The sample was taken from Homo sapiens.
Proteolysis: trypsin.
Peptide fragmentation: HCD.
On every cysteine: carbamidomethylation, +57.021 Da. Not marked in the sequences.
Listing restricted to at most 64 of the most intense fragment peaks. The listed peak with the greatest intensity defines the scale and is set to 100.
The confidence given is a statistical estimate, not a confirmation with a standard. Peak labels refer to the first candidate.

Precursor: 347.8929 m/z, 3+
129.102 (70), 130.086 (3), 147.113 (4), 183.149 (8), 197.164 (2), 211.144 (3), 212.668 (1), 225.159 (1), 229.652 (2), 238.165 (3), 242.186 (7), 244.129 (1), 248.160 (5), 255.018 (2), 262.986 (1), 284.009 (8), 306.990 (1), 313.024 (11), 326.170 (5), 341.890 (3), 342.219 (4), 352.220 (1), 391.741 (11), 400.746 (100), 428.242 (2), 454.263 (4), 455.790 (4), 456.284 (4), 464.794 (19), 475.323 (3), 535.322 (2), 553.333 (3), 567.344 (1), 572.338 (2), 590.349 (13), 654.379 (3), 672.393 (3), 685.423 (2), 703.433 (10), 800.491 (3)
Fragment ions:
mz,ion
147.11,y1
248.16,y2
475.32,y4
238.17,y4 2+
590.35,y5
703.43,y6
352.22,y6 2+
800.49,y7
400.75,y7 2+
464.79,y8 2+
242.19,b2
567.34,b5
129.10,y1-H2O
130.09,y1-NH3
229.65,y4-NH3 2+
572.34,y5-H2O
685.42,y6-H2O
391.74,y7-H2O 2+
455.79,y8-H2O 2+
456.28,y8-NH3 2+
225.16,b2-NH3
341.89,precursor-H2O 3+
342.22,precursor-NH3 3+
183.15,PL-CO internal
211.14,PL internal
244.13,DK internal
326.17,PLD internal
454.26,KPLD internal
553.33,PLDKV internal
654.38,PLDKVT internal
Ranking: {"LKPLDKVTK": "very high, 99%"}
Molecular formula: C48H88N12O13
Monoisotopic mass: 1040.6594 Da
Error: -2.4 ppm
Matched intensity: 90%
Cleavages seen: 7 of 8
Protein: bMERB domain-containing protein 1 (BMERB1, Q96MC5)
Observed mass: 1040.657 Da
Order not shown by the fragments: K6-V7